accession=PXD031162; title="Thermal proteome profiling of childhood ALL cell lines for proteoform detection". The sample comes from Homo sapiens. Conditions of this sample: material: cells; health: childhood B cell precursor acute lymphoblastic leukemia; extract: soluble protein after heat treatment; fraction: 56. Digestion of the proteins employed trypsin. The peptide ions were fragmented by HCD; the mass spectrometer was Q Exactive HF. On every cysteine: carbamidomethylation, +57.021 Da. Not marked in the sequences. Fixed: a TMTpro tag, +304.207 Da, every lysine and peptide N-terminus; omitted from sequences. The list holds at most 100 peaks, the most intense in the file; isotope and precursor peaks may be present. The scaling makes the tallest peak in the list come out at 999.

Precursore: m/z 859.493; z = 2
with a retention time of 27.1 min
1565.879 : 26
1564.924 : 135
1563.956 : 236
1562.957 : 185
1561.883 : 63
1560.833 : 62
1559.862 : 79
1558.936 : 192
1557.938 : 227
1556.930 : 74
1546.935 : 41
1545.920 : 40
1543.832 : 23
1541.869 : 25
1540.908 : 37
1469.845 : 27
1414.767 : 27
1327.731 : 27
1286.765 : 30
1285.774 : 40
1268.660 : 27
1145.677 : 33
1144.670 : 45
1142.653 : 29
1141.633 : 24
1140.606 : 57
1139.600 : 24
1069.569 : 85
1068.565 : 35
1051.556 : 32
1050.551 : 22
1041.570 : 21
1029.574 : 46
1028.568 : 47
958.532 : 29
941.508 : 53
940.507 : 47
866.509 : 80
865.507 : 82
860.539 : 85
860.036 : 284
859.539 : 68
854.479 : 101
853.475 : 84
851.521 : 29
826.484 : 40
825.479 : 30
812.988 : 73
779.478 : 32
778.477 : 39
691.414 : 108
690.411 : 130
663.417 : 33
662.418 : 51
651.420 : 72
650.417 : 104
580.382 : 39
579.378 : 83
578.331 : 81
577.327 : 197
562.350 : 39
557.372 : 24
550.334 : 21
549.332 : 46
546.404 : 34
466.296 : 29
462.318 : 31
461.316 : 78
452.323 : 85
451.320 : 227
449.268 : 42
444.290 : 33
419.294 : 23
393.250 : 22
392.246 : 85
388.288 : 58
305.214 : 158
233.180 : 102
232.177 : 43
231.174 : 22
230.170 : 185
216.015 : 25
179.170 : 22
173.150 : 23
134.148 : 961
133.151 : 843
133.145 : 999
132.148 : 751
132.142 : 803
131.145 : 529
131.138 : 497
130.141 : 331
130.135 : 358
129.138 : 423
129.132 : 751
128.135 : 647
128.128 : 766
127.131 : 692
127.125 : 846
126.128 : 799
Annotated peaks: 451.320 -> y1; 579.378 -> y2; 650.417 -> y3; 778.477 -> y4; 865.507 -> y5; 1028.568 -> y6; 392.246 -> b1; 449.268 -> b2; 577.327 -> b3; 690.411 -> b4; 853.475 -> b5; 940.507 -> b6; 1068.565 -> b7; 1139.600 -> b8; 562.350 -> y2-NH3; 1050.551 -> b7-H2O; 549.332 -> a3; 662.418 -> a4; 825.479 -> a5; 305.214 -> cleaved tag; 126.128 -> reporter; 127.125 -> reporter; 127.131 -> reporter; 128.128 -> reporter; 128.135 -> reporter; 129.132 -> reporter; 129.138 -> reporter; 130.135 -> reporter; 130.141 -> reporter; 131.138 -> reporter; 131.145 -> reporter; 132.142 -> reporter; 132.148 -> reporter; 133.145 -> reporter; 133.151 -> reporter; 134.148 -> reporter; 393.250 -> b1 M+1; 452.323 -> y1 M+1; 550.334 -> a3 M+1; 578.331 -> b3 M+1; 580.382 -> y2 M+1; 651.420 -> y3 M+1; 663.417 -> a4 M+1; 691.414 -> b4 M+1; 779.478 -> y4 M+1; 866.509 -> y5 M+1; 941.508 -> b6 M+1; 1029.574 -> y6 M+1
First choice: SGQLYSQAQK
Est. probability: 0.99
Modifications: only the fixed ones; Calculated monoisotopic mass: 1716.9656 Da; Intensity explained: 80%; Protein match: BRISC and BRCA1-A complex member 2 (BABAM2, Q9NXR7); Protein positions: 336-345; Cleavage: one end was not made by the enzyme; Stretches of unproven order: none